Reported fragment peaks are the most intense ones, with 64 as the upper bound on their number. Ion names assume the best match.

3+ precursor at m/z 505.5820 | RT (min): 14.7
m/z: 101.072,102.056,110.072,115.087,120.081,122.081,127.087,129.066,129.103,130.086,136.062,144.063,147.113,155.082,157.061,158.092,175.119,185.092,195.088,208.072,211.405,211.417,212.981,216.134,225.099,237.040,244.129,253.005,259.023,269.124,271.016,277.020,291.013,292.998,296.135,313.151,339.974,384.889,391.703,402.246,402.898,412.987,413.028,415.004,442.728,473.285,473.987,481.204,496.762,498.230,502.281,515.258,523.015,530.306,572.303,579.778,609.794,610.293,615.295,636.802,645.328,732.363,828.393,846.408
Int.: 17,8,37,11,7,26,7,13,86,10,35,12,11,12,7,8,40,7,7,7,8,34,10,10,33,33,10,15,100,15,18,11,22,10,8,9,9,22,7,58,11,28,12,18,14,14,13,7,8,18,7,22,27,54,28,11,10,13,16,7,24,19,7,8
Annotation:
175.119 y1 +R
402.246 y4 +GAV
473.285 y5 +A
530.306 y6 +G
645.328 y7 +D
732.363 y8 +S
846.408 y9 +N
216.134 b2 +SK
515.258 b5 +ANN
158.092 y1-NH3
828.393 y9-H2O
498.230 b5-NH3
269.124 NPG internal
Best candidate: SKANNPGNSDGAGAVR
Match confidence: 0.99
Also possible: nothing close
Modified residues: none
Calculated monoisotopic mass: 1513.7233 Da
Error: +0.6 ppm
Share of listed intensity explained: 25%
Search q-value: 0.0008
Neutral mass: 1513.724 Da

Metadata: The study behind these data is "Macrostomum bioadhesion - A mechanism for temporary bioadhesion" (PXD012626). The sample was prepared from Macrostomum lignano. The sample: strain: DV1. The peptides result from digestion with trypsin. Fragmentation was carried out by HCD, with Q Exactive as the instrument.